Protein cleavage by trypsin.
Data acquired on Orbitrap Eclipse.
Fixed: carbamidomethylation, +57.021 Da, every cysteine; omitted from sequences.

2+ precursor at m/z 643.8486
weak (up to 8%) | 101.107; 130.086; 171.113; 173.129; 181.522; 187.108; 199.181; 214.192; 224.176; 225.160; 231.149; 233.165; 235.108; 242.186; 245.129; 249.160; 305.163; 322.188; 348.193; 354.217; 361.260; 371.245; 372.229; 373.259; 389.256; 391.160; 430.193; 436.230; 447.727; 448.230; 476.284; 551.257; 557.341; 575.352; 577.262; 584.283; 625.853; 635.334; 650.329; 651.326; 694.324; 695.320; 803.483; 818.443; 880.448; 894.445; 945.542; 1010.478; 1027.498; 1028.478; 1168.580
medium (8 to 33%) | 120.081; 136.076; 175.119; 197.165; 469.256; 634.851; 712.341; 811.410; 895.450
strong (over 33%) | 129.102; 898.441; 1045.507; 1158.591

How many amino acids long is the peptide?
10 amino acid residues.

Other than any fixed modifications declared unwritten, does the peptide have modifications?
No.

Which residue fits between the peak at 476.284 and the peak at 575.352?
Gap of 99.068 observed, consistent with residue mass 99.068 for valine (V).

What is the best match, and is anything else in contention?
KLFSVQDFFR
Certainty: high, 99%
Alternative assignments: nothing close

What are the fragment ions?
101.107 a1
120.081 imm. F
175.119 y1
187.108 internal SV
214.192 a2
224.176 b2-18
225.160 b2-17
235.108 internal FS
242.186 b2
305.163 y2-17
322.188 y2
348.193 internal LFS
361.260 a3
371.245 b3-18
372.229 b3-17
389.256 b3
391.160 internal QDF
430.193 internal SVQD
469.256 y3
476.284 b4
557.341 b5-18
575.352 b5
584.283 y4
635.334 p-17(2+)
694.324 y5-18
695.320 y5-17
712.341 y5
811.410 y6
818.443 b7
898.441 y7
1027.498 y8-18
1028.478 y8-17
1045.507 y8
1158.591 y9